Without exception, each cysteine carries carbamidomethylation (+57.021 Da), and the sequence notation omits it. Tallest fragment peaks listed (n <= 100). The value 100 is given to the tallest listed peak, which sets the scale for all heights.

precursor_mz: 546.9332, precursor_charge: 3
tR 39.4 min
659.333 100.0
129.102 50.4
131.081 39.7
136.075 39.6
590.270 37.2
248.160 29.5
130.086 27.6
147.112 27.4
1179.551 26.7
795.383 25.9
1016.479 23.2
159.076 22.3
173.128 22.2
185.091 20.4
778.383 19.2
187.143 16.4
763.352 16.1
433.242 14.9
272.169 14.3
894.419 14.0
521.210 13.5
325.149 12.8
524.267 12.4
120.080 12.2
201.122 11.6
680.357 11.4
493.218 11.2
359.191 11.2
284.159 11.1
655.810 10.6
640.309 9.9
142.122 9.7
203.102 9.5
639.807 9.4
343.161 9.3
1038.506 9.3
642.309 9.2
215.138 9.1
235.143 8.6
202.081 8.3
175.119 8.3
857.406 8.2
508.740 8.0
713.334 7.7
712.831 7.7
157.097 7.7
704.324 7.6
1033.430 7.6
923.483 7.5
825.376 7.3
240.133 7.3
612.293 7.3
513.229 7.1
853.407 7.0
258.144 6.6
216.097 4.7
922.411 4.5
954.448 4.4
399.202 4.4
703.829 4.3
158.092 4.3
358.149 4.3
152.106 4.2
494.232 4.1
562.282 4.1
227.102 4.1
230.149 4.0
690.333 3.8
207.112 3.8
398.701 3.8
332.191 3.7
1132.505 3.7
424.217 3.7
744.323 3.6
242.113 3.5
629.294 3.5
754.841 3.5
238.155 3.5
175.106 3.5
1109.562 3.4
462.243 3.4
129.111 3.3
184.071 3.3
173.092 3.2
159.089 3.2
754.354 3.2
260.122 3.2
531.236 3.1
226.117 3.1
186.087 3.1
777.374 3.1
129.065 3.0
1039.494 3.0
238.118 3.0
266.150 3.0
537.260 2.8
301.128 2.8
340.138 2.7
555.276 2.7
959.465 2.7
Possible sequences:
1) SATTVYGYHPETGQK	0.90
PTMs: none
Precursor mass error: +5.6 ppm
Share of listed intensity explained: 58%
Backbone bonds with an ion: 12 of 14
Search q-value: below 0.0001
Protein match: FLAD1 (MEDL_49640, A0A8S3U0L2)
Residues: 127-141
Observed mass: 1637.778 Da
Order taken from the database: S1-A2, G13-Q14
Labelled peaks: 129.102 y1-H2O, 130.086 y1-NH3, 131.081 a2, 136.075 imm(Y), 147.112 y1, 158.092 GQ-CO internal, 159.076 b2, 173.092 AT internal, 173.128 TV-CO internal, 175.106 TT-CO internal, 185.091 TT-H2O internal, 186.087 GQ internal, 201.122 TV internal, 203.102 TT internal, 227.102 PE internal, 242.113 b3-H2O, 258.144 y2-NH3, 260.122 b3, 301.128 YH internal, 332.191 y3, 343.161 b4-H2O, 358.149 GYH internal, 398.701 y7++, 433.242 y4, 508.740 y9++, 513.229 PETGQ internal, 521.210 YGYH internal, 562.282 y5, 590.270 y10++, 639.807 y11++, 640.309 y11++ 13C, 642.309 y6-NH3, 659.333 y6, 690.333 y12++, 778.383 y7-H2O, 825.376 b8-H2O, 959.465 y8, 1016.479 y9, 1179.551 y10

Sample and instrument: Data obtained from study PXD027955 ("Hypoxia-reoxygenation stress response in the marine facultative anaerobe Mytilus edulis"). Source species: Mytilus edulis. Sample details: material: digestive gland mitochondria; extract: phosphoprotein enrichment; treatment: hypoxia-reoxygenation (10 min anoxia, 15 min reoxygenation). Digestion of the proteins employed trypsin. Acquisition was done on Q Exactive.